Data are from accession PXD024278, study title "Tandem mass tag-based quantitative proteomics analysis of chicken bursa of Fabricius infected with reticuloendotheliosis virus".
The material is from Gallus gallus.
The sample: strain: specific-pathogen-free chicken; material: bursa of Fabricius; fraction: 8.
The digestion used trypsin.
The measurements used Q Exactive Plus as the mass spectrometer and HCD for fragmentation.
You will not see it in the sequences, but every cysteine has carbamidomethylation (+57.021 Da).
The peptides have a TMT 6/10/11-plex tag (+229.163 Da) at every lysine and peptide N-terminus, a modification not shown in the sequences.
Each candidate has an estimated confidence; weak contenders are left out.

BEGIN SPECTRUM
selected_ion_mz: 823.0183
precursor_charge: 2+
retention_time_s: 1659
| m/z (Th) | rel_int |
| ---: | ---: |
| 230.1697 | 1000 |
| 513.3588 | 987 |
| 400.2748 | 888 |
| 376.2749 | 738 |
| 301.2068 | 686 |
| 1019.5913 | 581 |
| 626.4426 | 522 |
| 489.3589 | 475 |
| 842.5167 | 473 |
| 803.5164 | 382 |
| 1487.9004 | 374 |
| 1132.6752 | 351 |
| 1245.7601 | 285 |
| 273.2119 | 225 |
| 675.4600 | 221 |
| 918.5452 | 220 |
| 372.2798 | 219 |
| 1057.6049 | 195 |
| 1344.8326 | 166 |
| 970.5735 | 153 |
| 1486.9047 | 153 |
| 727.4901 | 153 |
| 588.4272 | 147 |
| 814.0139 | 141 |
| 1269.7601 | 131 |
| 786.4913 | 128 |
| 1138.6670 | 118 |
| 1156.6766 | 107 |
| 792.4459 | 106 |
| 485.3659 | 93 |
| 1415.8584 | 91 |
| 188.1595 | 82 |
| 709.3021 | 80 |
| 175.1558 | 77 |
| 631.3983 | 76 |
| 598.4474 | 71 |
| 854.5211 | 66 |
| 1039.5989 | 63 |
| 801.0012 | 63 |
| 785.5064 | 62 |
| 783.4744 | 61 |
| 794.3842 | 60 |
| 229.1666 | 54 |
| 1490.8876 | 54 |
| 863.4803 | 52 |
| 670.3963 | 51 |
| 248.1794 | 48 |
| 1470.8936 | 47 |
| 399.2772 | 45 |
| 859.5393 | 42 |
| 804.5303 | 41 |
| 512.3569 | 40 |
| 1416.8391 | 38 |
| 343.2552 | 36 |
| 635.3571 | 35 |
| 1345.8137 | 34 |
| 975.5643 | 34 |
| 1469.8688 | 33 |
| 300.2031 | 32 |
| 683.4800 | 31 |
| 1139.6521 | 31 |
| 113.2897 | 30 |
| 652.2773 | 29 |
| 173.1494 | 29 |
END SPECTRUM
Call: AVLITDQSVLK
Chance of being right: 99%
Modified residues: only the fixed ones
Elemental formula: C69[13C]8H135N15[15N]2O21
Calculated mass: 1644.0228 Da
Share of listed intensity explained: 82%
Bonds covered: 10 of 10
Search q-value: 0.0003
Residues the ladder does not order: none
Matched peaks: tag ion = 230.1697, a1 = 273.2119, b1 = 301.2068, a2 = 372.2798, y1 = 376.2749, b2 = 400.2748, a3 = 485.3659, y2 = 489.3589, b3 = 513.3588, y3 = 588.4272, a4 = 598.4474, b4 = 626.4426, y4 = 675.4600, b5 = 727.4901, y5-H2O = 785.5064, y5-NH3 = 786.4913, y5 = 803.5164, parent-H2O^2+ = 814.0139, b6 = 842.5167, y6 = 918.5452, b7 = 970.5735, y7 = 1019.5913, b8-H2O = 1039.5989, b8 = 1057.6049, y8 = 1132.6752, b9-H2O = 1138.6670, b9-NH3 = 1139.6521, b9 = 1156.6766, y9 = 1245.7601, b10 = 1269.7601, y10 = 1344.8326